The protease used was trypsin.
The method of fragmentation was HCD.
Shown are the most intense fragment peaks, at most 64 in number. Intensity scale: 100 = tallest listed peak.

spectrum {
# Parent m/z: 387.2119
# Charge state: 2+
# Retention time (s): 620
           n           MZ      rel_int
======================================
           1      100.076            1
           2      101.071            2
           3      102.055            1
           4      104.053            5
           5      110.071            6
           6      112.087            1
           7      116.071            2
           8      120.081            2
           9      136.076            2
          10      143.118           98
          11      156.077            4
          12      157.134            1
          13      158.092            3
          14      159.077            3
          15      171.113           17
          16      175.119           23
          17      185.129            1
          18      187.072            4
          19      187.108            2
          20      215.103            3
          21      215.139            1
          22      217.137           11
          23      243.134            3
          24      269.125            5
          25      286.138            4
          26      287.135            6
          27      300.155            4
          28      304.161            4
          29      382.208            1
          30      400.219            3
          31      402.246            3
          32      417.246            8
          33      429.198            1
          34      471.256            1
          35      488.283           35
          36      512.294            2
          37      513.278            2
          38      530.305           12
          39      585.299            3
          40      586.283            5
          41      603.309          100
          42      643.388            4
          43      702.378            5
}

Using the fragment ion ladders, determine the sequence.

Precursor neutral mass is 772.409 Da (m/z 387.2119, charge state 2+).

The y-ion series, read from the C-terminus, with a start of 19.018 (water plus a proton):
y1 175.119: +156.101 = R
y2 304.161: +129.042 = E
y3 417.246: +113.085 = L/I
y4 488.283: +71.037 = A
y5 603.309: +115.026 = D
y6 702.378: +99.069 = V
Mass difference, last y ion to MH+: 71.04 = A

b ions: N-terminus first, starting mass one proton (1.007):
b2 171.113: +170.106 = possibly A + V, or G + L/I
b3 286.138: +115.025 = D

Record: peptide AVDALER, matched; mass 772.408 Da, calculated. These steps cannot tell L from I.

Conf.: 99%
Peak labels:
Imm-E: 102.055
Imm-R-NH3: 112.087
a2: 143.118
internal AL-CO: 157.134
y1-NH3: 158.092
internal DA-CO: 159.077
b2: 171.113
y1: 175.119
internal AL: 185.129
internal DA: 187.072
internal VD-CO: 187.108
internal VD: 215.103
internal LE-CO: 215.139
internal LE: 243.134
b3: 286.138
y2-NH3: 287.135
internal DAL: 300.155
y2: 304.161
y3-NH3: 400.219
y3: 417.246
internal DALE: 429.198
y4-NH3: 471.256
y4: 488.283
y5-H2O: 585.299
y5-NH3: 586.283
y5: 603.309
y6: 702.378